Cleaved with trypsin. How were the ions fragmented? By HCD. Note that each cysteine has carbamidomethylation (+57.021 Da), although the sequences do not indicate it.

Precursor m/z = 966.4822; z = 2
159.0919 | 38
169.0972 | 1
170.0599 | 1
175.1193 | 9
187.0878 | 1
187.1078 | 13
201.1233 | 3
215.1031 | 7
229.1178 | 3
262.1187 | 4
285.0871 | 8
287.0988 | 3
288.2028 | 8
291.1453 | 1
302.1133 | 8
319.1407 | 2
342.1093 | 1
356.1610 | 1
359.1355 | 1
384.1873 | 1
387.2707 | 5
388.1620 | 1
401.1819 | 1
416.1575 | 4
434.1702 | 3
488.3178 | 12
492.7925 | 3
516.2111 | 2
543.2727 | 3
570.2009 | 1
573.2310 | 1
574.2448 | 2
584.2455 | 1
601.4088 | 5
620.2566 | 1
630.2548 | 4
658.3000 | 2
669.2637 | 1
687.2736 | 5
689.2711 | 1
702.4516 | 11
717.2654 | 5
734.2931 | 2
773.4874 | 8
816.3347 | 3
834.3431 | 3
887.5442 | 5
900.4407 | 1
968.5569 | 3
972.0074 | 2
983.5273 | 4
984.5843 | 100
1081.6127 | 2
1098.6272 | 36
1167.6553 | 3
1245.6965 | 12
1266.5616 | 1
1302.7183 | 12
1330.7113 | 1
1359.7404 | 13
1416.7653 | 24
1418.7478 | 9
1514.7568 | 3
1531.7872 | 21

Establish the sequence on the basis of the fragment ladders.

The precursor's neutral mass is 1930.950 Da, given m/z 966.4822 and charge 2+.

In the y series, reading runs from the C-terminus and begins at water plus a proton (19.018):
y1 175.1193: +156.1015 = R
y2 288.2028: +113.0835 = L/I
y3 387.2707: +99.0679 = V
y4 488.3178: +101.0471 = T
y5 601.4088: +113.0910 = L/I
y6 702.4516: +101.0428 = T
y7 773.4874: +71.0358 = A
y9 984.5843: +211.0969 = tentatively N + P, order unknown
y10 1098.6272: +114.0429 = N
y11 1245.6965: +147.0693 = F
y12 1302.7183: +57.0218 = G
y13 1359.7404: +57.0221 = G
y14 1416.7653: +57.0249 = G
y15 1531.7872: +115.0219 = D
Delta (MH+ - last y): 400.17 = unidentified residues

b ions, from the N-terminus, starting at a proton (1.007):
b2 215.1031: +214.0958 = tentatively D + V, order unknown
b3 401.1819: +186.0788 = W
b4 516.2111: +115.0292 = D
b5 573.2310: +57.0199 = G
b6 630.2548: +57.0238 = G
b7 687.2736: +57.0188 = G
b8 834.3431: +147.0695 = F

Result: [214.0958]WDGGGFN[211.0969]ATLTVLR, incomplete where a mass is shown. Any L could be I.

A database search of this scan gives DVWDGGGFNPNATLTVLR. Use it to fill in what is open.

DV accounts for the 214.0958 gap (calc. 214.095).
PN accounts for the 211.0969 gap (calc. 211.096).
Total: 1930.954 Da calculated, 1930.950 Da from the precursor.

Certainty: 99%
Labelled peaks: 175.1193 -> y1; 288.2028 -> y2; 387.2707 -> y3; 488.3178 -> y4; 601.4088 -> y5; 702.4516 -> y6; 773.4874 -> y7; 984.5843 -> y9; 492.7925 -> y9^2; 1098.6272 -> y10; 1245.6965 -> y11; 1302.7183 -> y12; 1359.7404 -> y13; 1416.7653 -> y14; 1531.7872 -> y15; 215.1031 -> b2; 401.1819 -> b3; 516.2111 -> b4; 573.2310 -> b5; 630.2548 -> b6; 687.2736 -> b7; 834.3431 -> b8; 1514.7568 -> y15-NH3; 669.2637 -> b7-H2O; 816.3347 -> b8-H2O; 187.1078 -> a2; 201.1233 -> internal TV; 262.1187 -> internal FN; 287.0988 -> internal DGGG; 302.1133 -> internal WD; 319.1407 -> internal GFN; 359.1355 -> internal WDG; 384.1873 -> internal PNAT; 416.1575 -> internal WDGG; 159.0919 -> imm. W